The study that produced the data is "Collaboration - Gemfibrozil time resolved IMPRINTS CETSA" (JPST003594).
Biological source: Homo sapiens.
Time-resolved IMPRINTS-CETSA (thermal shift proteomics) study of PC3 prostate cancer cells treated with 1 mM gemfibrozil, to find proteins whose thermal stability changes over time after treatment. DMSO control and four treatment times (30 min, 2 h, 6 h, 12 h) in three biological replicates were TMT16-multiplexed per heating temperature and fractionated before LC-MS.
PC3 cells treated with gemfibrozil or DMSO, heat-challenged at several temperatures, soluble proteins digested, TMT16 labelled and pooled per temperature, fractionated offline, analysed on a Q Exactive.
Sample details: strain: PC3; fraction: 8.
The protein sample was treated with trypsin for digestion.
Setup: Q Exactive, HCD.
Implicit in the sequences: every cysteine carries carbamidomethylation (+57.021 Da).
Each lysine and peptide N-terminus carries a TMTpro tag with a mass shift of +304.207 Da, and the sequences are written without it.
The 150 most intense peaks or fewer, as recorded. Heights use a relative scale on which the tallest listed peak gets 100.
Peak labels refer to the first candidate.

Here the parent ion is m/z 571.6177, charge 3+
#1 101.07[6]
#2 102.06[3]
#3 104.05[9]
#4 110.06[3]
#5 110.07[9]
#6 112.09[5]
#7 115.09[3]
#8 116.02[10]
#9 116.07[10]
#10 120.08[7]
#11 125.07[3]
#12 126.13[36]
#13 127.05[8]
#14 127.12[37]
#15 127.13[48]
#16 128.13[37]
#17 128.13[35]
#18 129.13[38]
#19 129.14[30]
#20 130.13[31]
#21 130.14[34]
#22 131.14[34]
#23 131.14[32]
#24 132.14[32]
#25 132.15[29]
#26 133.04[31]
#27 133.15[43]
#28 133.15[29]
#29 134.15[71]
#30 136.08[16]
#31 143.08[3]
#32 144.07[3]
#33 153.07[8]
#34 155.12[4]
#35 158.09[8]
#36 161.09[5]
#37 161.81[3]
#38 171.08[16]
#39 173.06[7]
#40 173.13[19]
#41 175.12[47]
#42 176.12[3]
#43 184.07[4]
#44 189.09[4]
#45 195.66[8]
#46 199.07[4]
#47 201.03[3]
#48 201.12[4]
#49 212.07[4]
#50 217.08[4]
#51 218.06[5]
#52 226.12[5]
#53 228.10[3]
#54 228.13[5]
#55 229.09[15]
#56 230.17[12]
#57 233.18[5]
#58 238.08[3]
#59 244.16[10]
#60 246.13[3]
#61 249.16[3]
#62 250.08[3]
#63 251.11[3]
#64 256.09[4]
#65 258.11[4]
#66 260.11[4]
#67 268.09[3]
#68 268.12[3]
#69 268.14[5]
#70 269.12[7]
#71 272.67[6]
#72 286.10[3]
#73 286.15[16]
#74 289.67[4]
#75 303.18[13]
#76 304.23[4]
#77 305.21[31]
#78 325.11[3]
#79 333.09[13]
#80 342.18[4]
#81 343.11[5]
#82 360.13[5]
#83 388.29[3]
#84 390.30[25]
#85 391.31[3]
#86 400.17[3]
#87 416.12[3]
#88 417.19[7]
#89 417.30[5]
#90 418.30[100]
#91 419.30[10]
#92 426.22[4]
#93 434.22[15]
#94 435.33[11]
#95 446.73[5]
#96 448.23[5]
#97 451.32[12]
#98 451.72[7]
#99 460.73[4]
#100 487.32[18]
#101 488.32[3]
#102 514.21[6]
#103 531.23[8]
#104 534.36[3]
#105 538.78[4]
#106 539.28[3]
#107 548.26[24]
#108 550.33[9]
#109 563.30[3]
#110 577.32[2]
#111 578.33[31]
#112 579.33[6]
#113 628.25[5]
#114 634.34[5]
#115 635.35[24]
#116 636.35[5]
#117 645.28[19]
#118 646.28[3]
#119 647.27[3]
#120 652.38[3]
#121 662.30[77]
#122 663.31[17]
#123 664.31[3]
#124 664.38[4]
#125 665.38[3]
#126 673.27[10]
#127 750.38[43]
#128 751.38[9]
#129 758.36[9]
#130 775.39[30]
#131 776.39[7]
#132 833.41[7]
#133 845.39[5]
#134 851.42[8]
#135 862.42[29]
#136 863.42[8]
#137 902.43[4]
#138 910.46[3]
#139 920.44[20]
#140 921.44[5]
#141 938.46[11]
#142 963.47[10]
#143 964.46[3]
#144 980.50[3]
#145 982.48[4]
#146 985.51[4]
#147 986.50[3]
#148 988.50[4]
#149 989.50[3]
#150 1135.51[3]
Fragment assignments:
imm. Q: 101.07
imm. M: 104.05
imm. R-NH3: 112.09
reporter: 126.13
reporter: 127.12
reporter: 127.13
reporter: 128.13
reporter: 128.13
reporter: 129.13
reporter: 129.14
reporter: 130.13
reporter: 130.14
reporter: 131.14
reporter: 131.14
reporter: 132.14
reporter: 132.15
imm. C(cam): 133.04
reporter: 133.15
reporter: 133.15
reporter: 134.15
y1-NH3+: 158.09
TS-CO internal: 161.09
TS-H2O internal: 171.08
GD internal: 173.06
SL-CO internal: 173.13
y1+: 175.12
y1+ isotope: 176.12
TS internal: 189.09
DT-H2O internal: 199.07
SL internal: 201.12
DT internal: 217.08
CG internal: 218.06
LN internal: 228.13
NN internal: 229.09
MQ internal: 260.11
y2-NH3+: 286.15
y2+: 303.18
intact tag: 305.21
CGD internal: 333.09
LNN internal: 342.18
NNM internal: 360.13
a1+: 390.30
a1+ isotope: 391.31
y3-NH3+: 417.19
b1+: 418.30
b1+ isotope: 419.30
y3+: 434.22
y4-NH3+: 531.23
y4+: 548.26
a2+: 550.33
b2+: 578.33
b2+ isotope: 579.33
b3+: 635.35
b3+ isotope: 636.35
y5-NH3+: 645.28
y5-NH3+ isotope: 646.28
y5+: 662.30
y5+ isotope: 663.31
y5+ 2nd isotope: 664.31
b4+: 750.38
b4+ isotope: 751.38
y6-NH3+: 758.36
y6+: 775.39
y6+ isotope: 776.39
b5-H2O+: 833.41
y7-NH3+: 845.39
b5+: 851.42
y7+: 862.42
y7+ isotope: 863.42
a6+: 910.46
b6-H2O+: 920.44
b6-H2O+ isotope: 921.44
b6+: 938.46
y8+: 963.47
y10+: 1135.51
Sequence: LCGDTSLNNMQR
P(correct): 99%
Close rivals: none
Formula: C62[13C]7H118N20[15N]2O24S2; Theoretical neutral mass: 1711.8306 Da; Matched intensity: 80%; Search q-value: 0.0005; Protein match: Importin-5 (IPO5, O00410); Position in protein: 265-276; Organism: Homo sapiens; Neutral mass: 1711.831 Da; Residues whose order the peaks leave open: none